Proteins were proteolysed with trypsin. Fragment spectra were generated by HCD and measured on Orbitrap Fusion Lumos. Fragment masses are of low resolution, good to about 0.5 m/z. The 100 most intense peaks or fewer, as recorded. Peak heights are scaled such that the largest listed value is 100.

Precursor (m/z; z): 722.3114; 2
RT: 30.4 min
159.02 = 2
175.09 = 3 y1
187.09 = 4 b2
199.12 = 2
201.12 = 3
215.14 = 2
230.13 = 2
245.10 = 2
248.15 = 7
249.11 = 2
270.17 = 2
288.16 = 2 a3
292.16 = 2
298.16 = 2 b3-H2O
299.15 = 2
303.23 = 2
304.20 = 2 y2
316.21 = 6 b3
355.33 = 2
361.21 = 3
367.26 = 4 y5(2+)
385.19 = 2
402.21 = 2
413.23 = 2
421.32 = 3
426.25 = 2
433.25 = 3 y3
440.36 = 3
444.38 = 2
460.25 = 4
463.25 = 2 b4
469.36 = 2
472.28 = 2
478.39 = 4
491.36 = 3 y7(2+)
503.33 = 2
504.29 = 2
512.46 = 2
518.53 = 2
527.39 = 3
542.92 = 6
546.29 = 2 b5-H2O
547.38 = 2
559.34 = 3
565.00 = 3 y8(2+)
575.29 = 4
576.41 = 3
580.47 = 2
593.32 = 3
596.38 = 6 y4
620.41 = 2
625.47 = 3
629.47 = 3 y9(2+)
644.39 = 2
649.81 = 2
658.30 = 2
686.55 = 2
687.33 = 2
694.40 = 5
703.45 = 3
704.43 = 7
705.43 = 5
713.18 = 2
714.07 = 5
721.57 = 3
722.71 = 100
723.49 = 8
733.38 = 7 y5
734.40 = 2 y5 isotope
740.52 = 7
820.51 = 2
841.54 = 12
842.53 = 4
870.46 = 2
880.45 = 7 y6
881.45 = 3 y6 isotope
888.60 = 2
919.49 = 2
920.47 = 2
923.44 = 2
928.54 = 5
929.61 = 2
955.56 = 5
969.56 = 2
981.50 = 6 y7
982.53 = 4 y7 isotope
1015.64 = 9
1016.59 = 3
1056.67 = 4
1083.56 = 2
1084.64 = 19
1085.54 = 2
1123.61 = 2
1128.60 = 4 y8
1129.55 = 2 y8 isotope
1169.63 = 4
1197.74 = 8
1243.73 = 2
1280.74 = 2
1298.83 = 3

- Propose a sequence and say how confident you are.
  ADEFTFHYEER [0.99]

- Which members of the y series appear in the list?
  y1, y2, y3, y4, y5, y6, y7, y8 and y9.

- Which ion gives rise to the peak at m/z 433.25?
  That peak, m/z 433.25, is y3: the last 3 residues (EER), charge 1+.

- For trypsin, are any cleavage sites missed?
  None.

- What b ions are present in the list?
  b2, b3 and b4.